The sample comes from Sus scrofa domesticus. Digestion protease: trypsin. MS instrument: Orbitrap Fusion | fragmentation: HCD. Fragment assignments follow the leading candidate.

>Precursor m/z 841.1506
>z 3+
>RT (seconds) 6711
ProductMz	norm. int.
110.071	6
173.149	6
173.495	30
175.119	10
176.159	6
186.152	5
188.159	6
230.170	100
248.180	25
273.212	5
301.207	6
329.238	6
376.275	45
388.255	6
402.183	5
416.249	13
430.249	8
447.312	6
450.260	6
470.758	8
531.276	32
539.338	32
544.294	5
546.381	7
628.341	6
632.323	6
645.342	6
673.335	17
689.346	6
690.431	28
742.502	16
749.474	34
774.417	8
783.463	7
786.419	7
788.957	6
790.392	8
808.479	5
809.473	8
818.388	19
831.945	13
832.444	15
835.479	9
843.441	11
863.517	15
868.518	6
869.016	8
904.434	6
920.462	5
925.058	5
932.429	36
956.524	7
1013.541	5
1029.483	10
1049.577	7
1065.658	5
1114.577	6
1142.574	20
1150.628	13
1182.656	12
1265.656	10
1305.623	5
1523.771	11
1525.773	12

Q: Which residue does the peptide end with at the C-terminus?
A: K (lysine).

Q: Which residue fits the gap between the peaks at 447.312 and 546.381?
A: The interval measures 99.069 and matches valine (V), residue mass 99.068.

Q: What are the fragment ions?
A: intact tag = 230.170, a(1) = 273.212, b(1) = 301.207, y(1) = 376.275, b(2) = 430.249, y(2) = 447.312, b(3) = 544.294, y(3) = 546.381, a(4) = 645.342, b(4) = 673.335, y(11)^2 = 690.431, y(5) = 742.502, y(13)^2 = 783.463, b(5) = 786.419, p-NH3^3 = 835.479, b(6) = 843.441, y(15)^2 = 868.518, y(15)^2 iso1 = 869.016, y(16)^2 = 925.058, b(7) = 956.524, b(8) = 1013.541, y(8)-NH3 = 1065.658

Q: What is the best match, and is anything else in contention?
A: (+229.16)-AENEIGIGEPSLPSRPVVAK(+229.16)
Assignment confidence: confident, 99%
Next best: none
Apparently also in the isolation window: (+229.16)-WDTGENPIYK(+229.16) (2+), giving b(2) = 531.276, y(2) = 539.338, b(3) = 632.323, b(4) = 689.346, y(4) = 749.474, b(5) = 818.388, y(5) = 863.517, b(6) = 932.429, b(7) = 1029.483, y(7) = 1049.577, b(8) = 1142.574, y(8) = 1150.628, y(9) = 1265.656, b(9) = 1305.623